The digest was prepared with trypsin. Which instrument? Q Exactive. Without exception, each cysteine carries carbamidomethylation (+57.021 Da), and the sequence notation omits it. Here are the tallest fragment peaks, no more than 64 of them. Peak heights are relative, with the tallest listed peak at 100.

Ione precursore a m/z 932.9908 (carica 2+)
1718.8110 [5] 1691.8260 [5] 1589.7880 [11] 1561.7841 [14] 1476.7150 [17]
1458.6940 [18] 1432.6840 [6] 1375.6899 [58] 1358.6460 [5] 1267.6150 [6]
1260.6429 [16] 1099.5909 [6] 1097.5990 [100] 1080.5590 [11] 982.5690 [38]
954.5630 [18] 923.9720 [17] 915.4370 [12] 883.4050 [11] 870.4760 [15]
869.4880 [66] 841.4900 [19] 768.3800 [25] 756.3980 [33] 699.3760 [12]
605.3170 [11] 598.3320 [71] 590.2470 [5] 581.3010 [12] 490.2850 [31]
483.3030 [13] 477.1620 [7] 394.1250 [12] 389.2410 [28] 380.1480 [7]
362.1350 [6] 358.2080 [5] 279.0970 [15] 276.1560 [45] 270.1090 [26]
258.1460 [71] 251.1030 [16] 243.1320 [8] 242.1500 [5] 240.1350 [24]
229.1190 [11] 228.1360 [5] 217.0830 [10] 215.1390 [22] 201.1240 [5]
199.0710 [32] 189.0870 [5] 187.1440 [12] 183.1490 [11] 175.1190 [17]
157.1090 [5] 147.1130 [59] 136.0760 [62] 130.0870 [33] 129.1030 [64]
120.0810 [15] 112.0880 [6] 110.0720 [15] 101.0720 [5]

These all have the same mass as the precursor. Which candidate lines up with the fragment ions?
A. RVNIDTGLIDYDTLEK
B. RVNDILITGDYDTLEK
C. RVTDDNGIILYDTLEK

Candidate A. b and y ion matches: 17 for A, 14 for B and 11 for C.

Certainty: very high
Annotated peaks:
147.1130 y1+
276.1560 y2+
389.2410 y3+
490.2850 y4+
605.3170 y5+
768.3800 y6+
883.4050 y7+
483.3030 b4+
598.3320 b5+
699.3760 b6+
756.3980 b7+
869.4880 b8+
982.5690 b9+
1097.5990 b10+
1260.6429 b11+
1375.6899 b12+
1476.7150 b13+
129.1030 y1-H2O+
130.0870 y1-NH3+
258.1460 y2-H2O+
1691.8260 y15-NH3+
581.3010 b5-NH3+
1080.5590 b10-NH3+
1358.6460 b12-NH3+
841.4900 a8+
923.9720 precursor-H2O++
187.1440 int TL-CO
189.0870 int DT-CO
199.0710 int DT-H2O
201.1240 int ID-CO
215.1390 int TL
217.0830 int DT
228.1360 int NI
229.1190 int ID
243.1320 int LE
251.1030 int DY-CO
279.0970 int DY
362.1350 int YDT-H2O
380.1480 int YDT
394.1250 int DYD
112.0880 Imm-R-NH3
136.0760 Imm-Y